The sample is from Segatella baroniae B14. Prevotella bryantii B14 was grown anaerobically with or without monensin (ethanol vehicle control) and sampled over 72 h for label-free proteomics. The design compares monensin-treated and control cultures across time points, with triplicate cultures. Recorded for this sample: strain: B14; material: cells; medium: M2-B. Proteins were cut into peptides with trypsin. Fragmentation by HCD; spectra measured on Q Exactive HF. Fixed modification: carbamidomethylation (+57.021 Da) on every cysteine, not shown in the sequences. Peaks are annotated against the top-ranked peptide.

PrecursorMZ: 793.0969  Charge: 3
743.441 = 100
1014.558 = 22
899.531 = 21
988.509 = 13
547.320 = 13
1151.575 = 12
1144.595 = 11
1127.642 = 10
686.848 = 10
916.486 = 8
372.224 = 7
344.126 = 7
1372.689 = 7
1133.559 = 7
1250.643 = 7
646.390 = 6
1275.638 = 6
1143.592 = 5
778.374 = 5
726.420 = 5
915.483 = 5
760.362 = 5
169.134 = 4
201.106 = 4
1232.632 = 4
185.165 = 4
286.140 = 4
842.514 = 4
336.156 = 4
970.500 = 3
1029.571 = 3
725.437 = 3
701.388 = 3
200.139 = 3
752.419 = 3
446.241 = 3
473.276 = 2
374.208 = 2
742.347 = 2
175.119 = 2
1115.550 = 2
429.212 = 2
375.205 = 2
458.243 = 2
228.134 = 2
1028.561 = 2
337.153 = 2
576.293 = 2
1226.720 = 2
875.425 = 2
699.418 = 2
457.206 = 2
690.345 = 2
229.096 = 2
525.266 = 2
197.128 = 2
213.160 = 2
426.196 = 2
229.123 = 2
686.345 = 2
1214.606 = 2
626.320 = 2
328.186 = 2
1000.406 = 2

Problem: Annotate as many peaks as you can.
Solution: 169.13 (int(VP-CO)); 175.12 (y1); 197.13 (int(VP)); 200.14 (a3); 228.13 (b3); 286.14 (int(IDG)); 328.19 (int(VID)); 372.22 (y7++); 374.21 (int(PLY)); 473.28 (y4-NH3); 547.32 (y5); 646.39 (y6); 701.39 (int(PLYVID)); 725.44 (y7-H2O); 726.42 (y7-NH3); 743.44 (y7); 760.36 (b9-H2O); 778.37 (b9); 842.51 (y8); 875.43 (b10); 899.53 (y9); 970.50 (b11-H2O); 988.51 (b11); 1014.56 (y10); 1127.64 (y11); 1133.56 (b12-H2O); 1151.58 (b12); 1226.72 (y12); 1232.63 (b13-H2O); 1250.64 (b13)

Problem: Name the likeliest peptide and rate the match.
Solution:
1. GIGSFGSTAPLYVIDGVPVGTTIR (prob. 0.99)
Apparently also in the isolation window: VLPMDIYSEYLIK [z=2] - 213.16 (b2); 752.42 (y6); 915.48 (y7); 1028.56 (y8); 1143.59 (y9)